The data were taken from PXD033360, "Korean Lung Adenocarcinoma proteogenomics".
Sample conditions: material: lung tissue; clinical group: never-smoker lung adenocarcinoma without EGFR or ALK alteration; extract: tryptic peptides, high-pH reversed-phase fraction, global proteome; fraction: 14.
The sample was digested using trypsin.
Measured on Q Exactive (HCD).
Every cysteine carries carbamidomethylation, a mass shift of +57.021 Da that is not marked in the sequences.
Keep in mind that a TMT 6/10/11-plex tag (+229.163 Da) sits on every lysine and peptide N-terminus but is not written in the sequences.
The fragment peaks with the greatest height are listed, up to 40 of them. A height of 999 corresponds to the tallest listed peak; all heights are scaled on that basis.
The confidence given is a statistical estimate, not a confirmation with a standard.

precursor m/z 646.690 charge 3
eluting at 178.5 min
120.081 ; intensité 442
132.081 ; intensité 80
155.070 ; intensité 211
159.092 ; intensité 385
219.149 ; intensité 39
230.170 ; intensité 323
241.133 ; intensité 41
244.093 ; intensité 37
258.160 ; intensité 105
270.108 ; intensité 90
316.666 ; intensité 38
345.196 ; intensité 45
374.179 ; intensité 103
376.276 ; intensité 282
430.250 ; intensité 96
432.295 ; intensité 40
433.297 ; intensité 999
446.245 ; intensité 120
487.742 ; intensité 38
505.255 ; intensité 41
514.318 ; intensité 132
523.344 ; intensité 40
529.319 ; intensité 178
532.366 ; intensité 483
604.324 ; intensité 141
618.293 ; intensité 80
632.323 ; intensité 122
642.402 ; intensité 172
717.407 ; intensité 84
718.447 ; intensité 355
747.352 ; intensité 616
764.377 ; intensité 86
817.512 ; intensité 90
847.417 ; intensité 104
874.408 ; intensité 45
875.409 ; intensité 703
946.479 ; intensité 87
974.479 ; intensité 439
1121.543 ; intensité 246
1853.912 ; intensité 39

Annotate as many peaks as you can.
y(1) +K at 376.28 | y(2) +G at 433.30 | y(3) +V at 532.37 | y(4) +W at 718.45 | y(5) +V at 817.51 | b(1) +D at 345.20 | b(2) +T at 446.25 | b(3) +W at 632.32 | b(4) +D at 747.35 | b(5) +Q at 875.41 | b(6) +V at 974.48 | b(7) +F at 1121.54 | a(3) at 604.32 | a(5) at 847.42 | a(6) at 946.48 | int(DQ) at 244.09 | imm(F) at 120.08 | imm(W) at 159.09 | tag ion at 230.17

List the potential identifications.
DTWDQVFVWVGK
Conf.: high, 99%

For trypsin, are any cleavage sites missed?
No, none.

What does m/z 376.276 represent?
That peak, m/z 376.276, is y(1): the last residue (K), charge 1+.